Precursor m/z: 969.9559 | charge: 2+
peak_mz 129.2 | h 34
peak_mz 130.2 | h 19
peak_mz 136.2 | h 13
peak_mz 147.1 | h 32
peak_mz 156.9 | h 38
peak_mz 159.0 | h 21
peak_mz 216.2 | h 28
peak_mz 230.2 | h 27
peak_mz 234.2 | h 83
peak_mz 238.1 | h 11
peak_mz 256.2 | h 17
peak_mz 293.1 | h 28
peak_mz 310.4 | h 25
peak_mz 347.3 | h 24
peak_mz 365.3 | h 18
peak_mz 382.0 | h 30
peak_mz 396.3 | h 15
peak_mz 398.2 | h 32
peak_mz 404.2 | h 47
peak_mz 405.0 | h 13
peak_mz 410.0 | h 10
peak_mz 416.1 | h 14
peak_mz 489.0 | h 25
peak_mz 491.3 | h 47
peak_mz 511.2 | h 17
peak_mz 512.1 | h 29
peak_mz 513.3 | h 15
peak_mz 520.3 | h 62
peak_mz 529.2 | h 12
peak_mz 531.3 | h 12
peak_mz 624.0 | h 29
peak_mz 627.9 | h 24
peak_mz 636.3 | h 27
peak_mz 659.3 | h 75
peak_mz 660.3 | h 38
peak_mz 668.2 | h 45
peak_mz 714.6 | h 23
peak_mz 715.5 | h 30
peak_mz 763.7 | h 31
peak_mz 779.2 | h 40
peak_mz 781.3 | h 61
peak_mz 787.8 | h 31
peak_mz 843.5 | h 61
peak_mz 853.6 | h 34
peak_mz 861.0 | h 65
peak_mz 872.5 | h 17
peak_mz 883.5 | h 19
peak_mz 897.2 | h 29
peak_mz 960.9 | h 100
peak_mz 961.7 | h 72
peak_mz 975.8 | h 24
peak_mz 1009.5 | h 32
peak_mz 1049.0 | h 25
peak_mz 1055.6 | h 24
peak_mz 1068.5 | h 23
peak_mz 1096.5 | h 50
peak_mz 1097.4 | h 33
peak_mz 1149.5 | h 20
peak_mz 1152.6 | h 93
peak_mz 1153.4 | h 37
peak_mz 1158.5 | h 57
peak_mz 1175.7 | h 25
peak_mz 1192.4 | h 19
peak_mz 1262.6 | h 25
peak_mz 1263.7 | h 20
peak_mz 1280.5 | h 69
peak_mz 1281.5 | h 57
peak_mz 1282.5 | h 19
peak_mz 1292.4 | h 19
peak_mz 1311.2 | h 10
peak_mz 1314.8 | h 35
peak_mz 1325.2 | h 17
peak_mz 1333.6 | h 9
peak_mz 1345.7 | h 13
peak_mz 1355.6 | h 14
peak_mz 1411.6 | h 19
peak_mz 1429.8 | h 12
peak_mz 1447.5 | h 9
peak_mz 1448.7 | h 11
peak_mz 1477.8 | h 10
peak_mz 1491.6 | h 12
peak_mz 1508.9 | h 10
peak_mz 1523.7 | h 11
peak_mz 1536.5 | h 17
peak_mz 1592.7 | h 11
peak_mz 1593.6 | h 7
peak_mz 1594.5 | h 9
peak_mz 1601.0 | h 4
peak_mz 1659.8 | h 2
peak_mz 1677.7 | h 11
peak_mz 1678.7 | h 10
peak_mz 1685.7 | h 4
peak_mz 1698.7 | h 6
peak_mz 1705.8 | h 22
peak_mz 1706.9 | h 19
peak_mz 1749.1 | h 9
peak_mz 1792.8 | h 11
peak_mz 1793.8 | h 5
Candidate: SMYENRPMSPSPASGLSK
Estimated confidence: 0.99
Also possible: none in contention
Mods: none
Elemental formula: C81H131N23O28S2
Monoisotopic mass: 1937.8975 Da
Precursor mass error: -0.1 ppm
Protein: Membrane-associated guanylate kinase, WW and PDZ domain-containing protein 1 (Magi1, Q6RHR9)
Residues: 792-809
Organism: Mus musculus
Stretches of unproven order: S1-M2, P10-S11, P12-A13
Peak assignments: 129.2 y1-H2O | 136.2 Imm-Y | 147.1 y1 | 216.2 y2-H2O | 234.2 y2 | 347.3 y3 | 382.0 b3 | 404.2 y4 | 405.0 y4+i | 491.3 y5 | 511.2 b4 | 531.3 y11²⁺ | 659.3 y7 | 660.3 y7+i | 781.3 b6 | 843.5 y9 | 853.6 b16²⁺ | 861.0 y16²⁺ | 960.9 p-H2O²⁺ | 1009.5 b8 | 1096.5 b9 | 1097.4 b9+i | 1158.5 y12 | 1262.6 b11-H2O | 1263.7 b11-H2O+i | 1280.5 b11 | 1281.5 b11+i | 1314.8 y13 | 1411.6 y14-NH3 | 1448.7 b13 | 1592.7 b15 | 1593.6 b15+i | 1705.8 b16 | 1706.9 b16+i | 1792.8 b17 | 1793.8 b17+i

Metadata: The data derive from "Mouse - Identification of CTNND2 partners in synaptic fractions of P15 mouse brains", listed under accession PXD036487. The sample comes from Mus musculus. Recorded for this sample: strain: Swiss; material: brain synaptic membrane fraction; time: postnatal day 15. The digestion used trypsin. MS/MS on Orbitrap Fusion, fragmentation by HCD. Fragment masses are of low resolution, good to about 0.5 m/z.